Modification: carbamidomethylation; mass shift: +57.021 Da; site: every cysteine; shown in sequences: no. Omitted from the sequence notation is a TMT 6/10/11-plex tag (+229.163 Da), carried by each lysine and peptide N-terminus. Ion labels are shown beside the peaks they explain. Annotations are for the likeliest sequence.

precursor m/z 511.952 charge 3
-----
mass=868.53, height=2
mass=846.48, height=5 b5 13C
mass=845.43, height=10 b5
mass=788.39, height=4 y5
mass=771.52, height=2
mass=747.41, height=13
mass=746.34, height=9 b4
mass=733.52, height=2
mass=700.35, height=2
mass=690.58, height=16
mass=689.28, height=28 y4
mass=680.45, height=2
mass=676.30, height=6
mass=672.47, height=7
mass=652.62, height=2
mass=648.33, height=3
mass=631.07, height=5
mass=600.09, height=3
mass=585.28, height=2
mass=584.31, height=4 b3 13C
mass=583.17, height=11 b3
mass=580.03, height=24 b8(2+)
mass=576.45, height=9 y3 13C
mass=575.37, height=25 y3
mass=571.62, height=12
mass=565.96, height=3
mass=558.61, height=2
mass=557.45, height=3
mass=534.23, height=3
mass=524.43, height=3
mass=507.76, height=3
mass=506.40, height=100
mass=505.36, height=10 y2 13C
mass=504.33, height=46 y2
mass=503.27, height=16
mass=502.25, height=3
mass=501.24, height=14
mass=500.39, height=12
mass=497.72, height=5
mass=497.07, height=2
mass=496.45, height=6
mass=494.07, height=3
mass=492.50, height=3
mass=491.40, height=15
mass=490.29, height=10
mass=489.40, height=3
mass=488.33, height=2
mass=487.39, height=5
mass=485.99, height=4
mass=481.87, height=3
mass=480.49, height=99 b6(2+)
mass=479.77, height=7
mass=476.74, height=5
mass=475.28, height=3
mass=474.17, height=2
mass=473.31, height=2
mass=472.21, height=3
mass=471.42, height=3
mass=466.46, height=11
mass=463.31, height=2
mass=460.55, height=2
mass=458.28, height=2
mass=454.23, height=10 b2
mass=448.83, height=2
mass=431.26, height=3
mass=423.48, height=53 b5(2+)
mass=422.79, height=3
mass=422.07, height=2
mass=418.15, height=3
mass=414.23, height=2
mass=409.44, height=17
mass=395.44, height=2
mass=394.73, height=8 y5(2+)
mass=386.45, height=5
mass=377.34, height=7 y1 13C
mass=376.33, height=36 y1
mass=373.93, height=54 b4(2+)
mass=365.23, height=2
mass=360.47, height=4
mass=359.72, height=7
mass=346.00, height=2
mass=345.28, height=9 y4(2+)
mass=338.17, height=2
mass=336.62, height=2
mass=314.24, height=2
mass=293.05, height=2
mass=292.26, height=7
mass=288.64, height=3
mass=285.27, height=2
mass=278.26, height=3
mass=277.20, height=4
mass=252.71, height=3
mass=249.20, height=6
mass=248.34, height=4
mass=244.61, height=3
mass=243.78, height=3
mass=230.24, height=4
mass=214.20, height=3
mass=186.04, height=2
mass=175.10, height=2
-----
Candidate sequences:
#1 SHEYVNAQK, 0.99
Monoisotopic mass: 1532.8353 Da
Cleavages seen: 7 of 8
Measured neutral mass: 1532.834 Da
Specificity: one end was not made by the enzyme
Order not fixed by the main ion series: S1-H2

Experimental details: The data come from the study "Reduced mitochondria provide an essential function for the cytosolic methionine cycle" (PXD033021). organism=Paratrimastix pyriformis. Recorded for this sample: material: cells; tmt channels: differential centrifugation subcellular fractions (LOPIT). Protease: trypsin. Fragmentation: CID; instrument: Orbitrap Fusion. MS2 resolution: low (0.5 m/z tolerance).